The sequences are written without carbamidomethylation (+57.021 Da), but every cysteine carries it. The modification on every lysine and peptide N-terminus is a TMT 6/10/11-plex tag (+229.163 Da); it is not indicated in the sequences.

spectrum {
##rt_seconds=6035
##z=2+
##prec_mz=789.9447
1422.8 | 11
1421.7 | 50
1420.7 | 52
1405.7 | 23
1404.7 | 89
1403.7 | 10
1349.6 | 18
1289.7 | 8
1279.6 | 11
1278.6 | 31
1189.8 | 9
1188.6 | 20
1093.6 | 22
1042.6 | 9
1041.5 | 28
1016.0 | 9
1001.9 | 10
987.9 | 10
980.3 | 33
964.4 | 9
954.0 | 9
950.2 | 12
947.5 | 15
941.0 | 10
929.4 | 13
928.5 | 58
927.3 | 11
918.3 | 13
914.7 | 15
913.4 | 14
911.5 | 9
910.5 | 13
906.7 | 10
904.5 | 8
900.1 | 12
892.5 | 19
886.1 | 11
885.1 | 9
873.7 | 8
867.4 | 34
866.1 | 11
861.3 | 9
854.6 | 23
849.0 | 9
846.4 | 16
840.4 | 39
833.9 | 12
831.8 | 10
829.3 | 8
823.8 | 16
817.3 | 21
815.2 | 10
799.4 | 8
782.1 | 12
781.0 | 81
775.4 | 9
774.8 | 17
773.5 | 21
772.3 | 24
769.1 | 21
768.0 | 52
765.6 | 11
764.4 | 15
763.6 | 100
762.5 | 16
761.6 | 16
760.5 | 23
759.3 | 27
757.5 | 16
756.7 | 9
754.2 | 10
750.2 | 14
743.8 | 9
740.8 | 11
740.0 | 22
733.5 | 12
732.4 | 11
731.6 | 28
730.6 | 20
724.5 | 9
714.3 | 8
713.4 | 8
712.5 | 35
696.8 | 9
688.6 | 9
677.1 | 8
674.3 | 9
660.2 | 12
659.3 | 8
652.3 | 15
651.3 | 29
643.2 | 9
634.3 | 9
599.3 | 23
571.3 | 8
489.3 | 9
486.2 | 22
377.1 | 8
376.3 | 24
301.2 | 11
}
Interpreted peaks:
y5+	651.3
y7+	867.4
y8+	980.3
y9+	1093.6
y11+	1278.6
b1+	301.2
b3+	486.2
b4+	599.3
b5+	712.5
b6+	799.4
b7+	928.5
b8+	1041.5
b9+	1188.6
b10+	1289.7
b11+	1404.7
b7-H2O+	910.5
a4+	571.3
prec-H2O++	781.0
y5+ iso1	652.3
b5+ iso1	713.4
b7+ iso1	929.4
b8+ iso1	1042.6
b9+ iso1	1189.8
y11+ iso1	1279.6
b11+ iso1	1405.7
Top candidate: AGQLLSELFTN[Deamidated]R
Estimated confidence: tentative, 60%
Next best: AGQLISELFTN[Deamidated]R, tentative, 40%
I/L variants: identical fragment masses.
Neutral mass: 1577.875 Da

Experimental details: The sample derives from Homo sapiens. Recorded for this sample: material: formalin-fixed paraffin-embedded tumour tissue; clinical group: soft tissue sarcoma; mixed: 10 sarcoma patient samples plus pooled reference; fraction: high-pH fraction 05. Proteins were subjected to digestion with trypsin. Which instrument and fragmentation? Orbitrap Fusion Lumos and CID. Expect fragment mass errors of up to 0.5 m/z.